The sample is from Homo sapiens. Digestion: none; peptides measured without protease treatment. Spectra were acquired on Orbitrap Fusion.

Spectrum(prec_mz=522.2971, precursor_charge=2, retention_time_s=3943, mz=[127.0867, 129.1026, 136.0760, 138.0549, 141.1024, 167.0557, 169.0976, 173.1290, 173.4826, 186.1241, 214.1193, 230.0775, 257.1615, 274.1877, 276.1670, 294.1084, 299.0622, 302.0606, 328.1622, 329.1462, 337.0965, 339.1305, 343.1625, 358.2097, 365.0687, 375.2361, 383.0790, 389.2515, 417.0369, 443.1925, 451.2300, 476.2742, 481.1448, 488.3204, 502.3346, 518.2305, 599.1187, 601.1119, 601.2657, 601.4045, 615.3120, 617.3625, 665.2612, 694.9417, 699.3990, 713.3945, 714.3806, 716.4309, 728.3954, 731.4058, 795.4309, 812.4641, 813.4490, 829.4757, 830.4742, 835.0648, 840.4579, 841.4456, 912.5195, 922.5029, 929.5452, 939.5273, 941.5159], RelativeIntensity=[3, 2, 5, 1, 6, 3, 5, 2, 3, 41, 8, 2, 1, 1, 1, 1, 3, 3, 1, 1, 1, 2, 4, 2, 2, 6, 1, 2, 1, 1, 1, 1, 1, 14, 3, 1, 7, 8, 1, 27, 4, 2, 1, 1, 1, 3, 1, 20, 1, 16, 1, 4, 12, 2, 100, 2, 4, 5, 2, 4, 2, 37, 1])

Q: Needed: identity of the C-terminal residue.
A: Valine (V).

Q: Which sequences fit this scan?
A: NVNDLLTRV (confidence 99%)

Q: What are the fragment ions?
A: 274.1877 is y2, 375.2361 is y3, 488.3204 is y4, 601.4045 is y5, 716.4309 is y6, 830.4742 is y7, 929.5452 is y8, 214.1193 is b2, 328.1622 is b3, 443.1925 is b4, 257.1615 is y2-NH3, 358.2097 is y3-NH3, 699.3990 is y6-NH3, 812.4641 is y7-H2O, 813.4490 is y7-NH3, 912.5195 is y8-NH3, 186.1241 is a2, 230.0775 is internal ND, 329.1462 is internal VND, 343.1625 is internal NDL

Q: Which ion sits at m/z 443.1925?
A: The identity of the m/z 443.1925 peak is b4: the first 4 residues (NVND), charge 1+.

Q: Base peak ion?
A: The m/z 830.4742 peak is y7, meaning the last 7 residues (NDLLTRV), charge 1+.

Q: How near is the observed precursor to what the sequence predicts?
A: Against the calculated m/z of 522.2958, the error is +2.4 ppm.

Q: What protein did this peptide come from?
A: Beta-1-syntrophin (SNTB1, Q13884), residues 296 to 304.